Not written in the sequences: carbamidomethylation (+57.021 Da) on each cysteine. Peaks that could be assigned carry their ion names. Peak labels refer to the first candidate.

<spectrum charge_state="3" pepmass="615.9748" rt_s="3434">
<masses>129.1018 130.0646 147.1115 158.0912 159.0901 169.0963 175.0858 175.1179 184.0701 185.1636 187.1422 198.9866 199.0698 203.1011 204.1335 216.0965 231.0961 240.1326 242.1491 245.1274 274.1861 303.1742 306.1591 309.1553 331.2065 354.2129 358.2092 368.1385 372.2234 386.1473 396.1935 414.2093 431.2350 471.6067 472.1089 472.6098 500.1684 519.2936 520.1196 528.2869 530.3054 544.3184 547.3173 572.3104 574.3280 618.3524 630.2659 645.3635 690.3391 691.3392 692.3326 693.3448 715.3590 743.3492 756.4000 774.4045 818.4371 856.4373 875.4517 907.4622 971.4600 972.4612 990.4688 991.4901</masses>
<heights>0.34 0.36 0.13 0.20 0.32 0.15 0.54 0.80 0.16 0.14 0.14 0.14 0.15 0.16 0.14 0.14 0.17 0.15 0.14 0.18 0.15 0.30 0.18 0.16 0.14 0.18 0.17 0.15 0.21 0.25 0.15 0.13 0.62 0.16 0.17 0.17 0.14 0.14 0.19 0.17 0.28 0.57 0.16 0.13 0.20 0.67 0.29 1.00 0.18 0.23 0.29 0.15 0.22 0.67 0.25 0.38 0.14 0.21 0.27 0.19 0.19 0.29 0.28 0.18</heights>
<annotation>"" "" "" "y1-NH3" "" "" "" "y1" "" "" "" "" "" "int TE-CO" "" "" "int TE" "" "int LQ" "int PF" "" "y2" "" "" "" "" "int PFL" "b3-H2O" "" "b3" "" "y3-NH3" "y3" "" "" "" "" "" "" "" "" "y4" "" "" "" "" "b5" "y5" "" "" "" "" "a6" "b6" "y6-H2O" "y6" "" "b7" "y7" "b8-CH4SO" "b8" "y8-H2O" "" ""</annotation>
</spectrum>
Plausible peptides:
  M(+15.99)THPFLIDTETLQQR: confident
PTMs: oxidation on M1
Formula: C80H128N22O26S
Theoretical neutral mass: 1844.9091 Da
Share of listed intensity explained: 49%
Bond coverage: 11 of 14
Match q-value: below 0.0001
From protein: Sulfurtransferase (NITMOv2_3597, A0A0K2GGM9)
Protein positions: 1-15
Taxon: Nitrospira moscoviensis
Observed mass: 1844.903 Da
Residues whose order the peaks leave open: M1-H3, P4-F5

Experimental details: Organism(s): Nitrospira moscoviensis. Cleaved with trypsin. Instrument: Q Exactive.